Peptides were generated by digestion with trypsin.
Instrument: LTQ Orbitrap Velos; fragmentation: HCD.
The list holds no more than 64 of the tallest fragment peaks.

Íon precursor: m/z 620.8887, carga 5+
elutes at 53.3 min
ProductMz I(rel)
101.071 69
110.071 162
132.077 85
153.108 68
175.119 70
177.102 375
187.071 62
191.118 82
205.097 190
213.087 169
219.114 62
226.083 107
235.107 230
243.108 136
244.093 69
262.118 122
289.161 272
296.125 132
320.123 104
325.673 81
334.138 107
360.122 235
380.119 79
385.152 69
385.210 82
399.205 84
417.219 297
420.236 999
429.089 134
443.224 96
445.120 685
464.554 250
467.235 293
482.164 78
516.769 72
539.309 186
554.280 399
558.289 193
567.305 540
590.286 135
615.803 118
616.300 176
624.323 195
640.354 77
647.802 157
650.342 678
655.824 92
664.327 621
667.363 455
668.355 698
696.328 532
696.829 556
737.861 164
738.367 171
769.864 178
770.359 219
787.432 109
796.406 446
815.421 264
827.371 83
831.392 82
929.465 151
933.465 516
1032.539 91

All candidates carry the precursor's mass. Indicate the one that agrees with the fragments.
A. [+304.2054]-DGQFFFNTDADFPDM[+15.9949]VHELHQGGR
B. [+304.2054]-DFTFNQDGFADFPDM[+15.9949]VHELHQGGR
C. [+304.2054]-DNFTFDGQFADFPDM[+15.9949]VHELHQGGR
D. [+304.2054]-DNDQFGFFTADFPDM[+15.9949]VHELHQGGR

Option: B; peptide: [+304.2054]-DFTFNQDGFADFPDM[+15.9949]VHELHQGGR.

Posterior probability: 0.99
Peak identities:
imm Q	101.07
imm H	110.07
y1	175.12
internal-GF-CO	177.10
internal-AD	187.07
internal-FA-CO	191.12
internal-GF	205.10
internal-PD	213.09
internal-FA	219.11
internal-NQ	243.11
internal-QD	244.09
internal-FN	262.12
y3	289.16
internal-DGF	320.12
y6-NH3++	325.67
internal-FAD	334.14
internal-PDM[+15.9949]	360.12
y4-H2O	399.21
y4	417.22
b1	420.24
y12+++	464.55
y8++	467.24
y9++	516.77
a2	539.31
y5	554.28
y10-CH4SO++	558.29
b2	567.31
y10++	590.29
y11-CH4SO++	615.80
y11-CH4SO++ 13C	616.30
a3	640.35
y11++	647.80
b3-H2O	650.34
y12-CH4SO++	664.33
y6	667.36
b3	668.36
y12++	696.33
y12++ 13C	696.83
y13-CH4SO++	737.86
y13-CH4SO++ 13C	738.37
y13++	769.86
y13++ 13C	770.36
a4	787.43
y7	796.41
b4	815.42
y14++	827.37
b5	929.47
y8	933.47
y9	1032.54